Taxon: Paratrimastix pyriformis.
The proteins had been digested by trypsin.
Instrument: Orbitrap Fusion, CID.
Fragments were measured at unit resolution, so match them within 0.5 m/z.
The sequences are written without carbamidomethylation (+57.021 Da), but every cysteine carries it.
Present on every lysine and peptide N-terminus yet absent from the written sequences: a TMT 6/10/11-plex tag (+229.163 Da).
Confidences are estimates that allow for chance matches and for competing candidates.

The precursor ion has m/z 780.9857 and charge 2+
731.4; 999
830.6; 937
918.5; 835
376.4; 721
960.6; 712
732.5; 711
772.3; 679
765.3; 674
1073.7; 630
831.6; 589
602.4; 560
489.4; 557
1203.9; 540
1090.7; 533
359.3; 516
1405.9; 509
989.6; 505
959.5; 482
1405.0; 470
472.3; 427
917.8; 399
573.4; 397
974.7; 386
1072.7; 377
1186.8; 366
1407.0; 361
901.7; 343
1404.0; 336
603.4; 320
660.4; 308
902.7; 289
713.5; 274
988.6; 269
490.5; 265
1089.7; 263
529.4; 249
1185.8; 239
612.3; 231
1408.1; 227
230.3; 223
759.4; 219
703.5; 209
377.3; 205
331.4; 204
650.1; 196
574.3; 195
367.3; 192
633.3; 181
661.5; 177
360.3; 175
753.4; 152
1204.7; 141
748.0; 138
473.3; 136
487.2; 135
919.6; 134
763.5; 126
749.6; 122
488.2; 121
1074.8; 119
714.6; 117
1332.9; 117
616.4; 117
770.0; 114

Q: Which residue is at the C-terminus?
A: K, that is, lysine.

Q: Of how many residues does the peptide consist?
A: A total of 10 residues.

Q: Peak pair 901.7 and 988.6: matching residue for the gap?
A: The peaks are 86.9 apart, matching serine (S) with residue mass 87.0.

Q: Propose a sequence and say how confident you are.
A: ELTSAVEIIK [99%]

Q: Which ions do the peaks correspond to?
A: 376.4 = y1 | 489.4 = y2 | 602.4 = y3 | 830.6 = y5 | 901.7 = y6 | 988.6 = y7 | 1089.7 = y8 | 359.3 = b1 | 472.3 = b2 | 573.4 = b3 | 660.4 = b4 | 959.5 = b7 | 1072.7 = b8 | 713.5 = y4-H2O | 331.4 = a1 | 731.4 = b5 or y4 | 1185.8 = b9 or y9-NH3 | 772.3 = prec-H2O++ | 360.3 = b1 iso1 | 377.3 = y1 iso1 | 473.3 = b2 iso1 | 574.3 = b3 iso1 | 714.6 = y4-H2O iso1 | 831.6 = y5 iso1

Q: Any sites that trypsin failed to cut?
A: No missed cleavages.